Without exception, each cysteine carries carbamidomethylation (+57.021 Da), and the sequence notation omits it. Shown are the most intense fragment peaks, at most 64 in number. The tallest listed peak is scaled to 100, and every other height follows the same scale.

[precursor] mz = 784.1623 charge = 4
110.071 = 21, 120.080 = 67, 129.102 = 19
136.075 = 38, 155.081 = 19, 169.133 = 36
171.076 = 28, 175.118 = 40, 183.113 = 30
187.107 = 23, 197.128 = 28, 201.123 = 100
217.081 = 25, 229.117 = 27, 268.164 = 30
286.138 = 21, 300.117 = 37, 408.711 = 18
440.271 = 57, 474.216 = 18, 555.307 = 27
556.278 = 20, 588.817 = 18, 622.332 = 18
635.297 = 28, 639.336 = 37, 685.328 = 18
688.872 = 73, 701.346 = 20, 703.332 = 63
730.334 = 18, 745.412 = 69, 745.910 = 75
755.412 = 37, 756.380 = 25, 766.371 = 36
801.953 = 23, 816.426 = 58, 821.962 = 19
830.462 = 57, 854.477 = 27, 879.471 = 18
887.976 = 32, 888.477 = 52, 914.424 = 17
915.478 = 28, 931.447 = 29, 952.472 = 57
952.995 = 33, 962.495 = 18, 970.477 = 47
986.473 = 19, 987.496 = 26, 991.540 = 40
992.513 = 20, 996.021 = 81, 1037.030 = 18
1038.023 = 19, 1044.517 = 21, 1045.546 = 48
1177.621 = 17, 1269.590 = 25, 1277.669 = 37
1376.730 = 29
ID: EVPVASGSGFIVSEDGLIVTNAHVVTN[+0.9840]KHR
Certainty: 95%
Modifications: deamidation on N27
Mass error: -0.1 ppm
Intensity explained: 62%
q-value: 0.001
Protein's organism: Homo sapiens
Peak identities:
imm H: 110.071
imm F: 120.080
internal VP-CO: 169.133
y1: 175.118
internal VS: 187.107
internal VP: 197.128
a2: 201.123
internal SE: 217.081
b2: 229.117
internal PVA: 268.164
internal DGL: 286.138
y3: 440.271
y10²⁺: 588.817
y11²⁺: 639.336
y12²⁺: 688.872
y13²⁺: 745.412
y13²⁺ 13C: 745.910
y6: 755.412
b9-H2O: 766.371
y14²⁺: 801.953
y15-NH3²⁺: 821.962
y15²⁺: 830.462
y7: 854.477
y16-NH3²⁺: 879.471
y16²⁺: 887.976
y16²⁺ 13C: 888.477
b10: 931.447
y18-NH3²⁺: 987.496
y8: 991.540
y18²⁺: 996.021
y19-NH3²⁺: 1037.030
y19²⁺: 1045.546
y11: 1277.669
y12: 1376.730

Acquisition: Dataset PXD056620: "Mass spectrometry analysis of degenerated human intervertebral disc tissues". Species of origin: Homo sapiens. The sample: material: intervertebral disc; clinical group: degenerative disc disease. The digesting enzyme was trypsin. The instrument in this experiment was Q Exactive HF; ions were fragmented by HCD.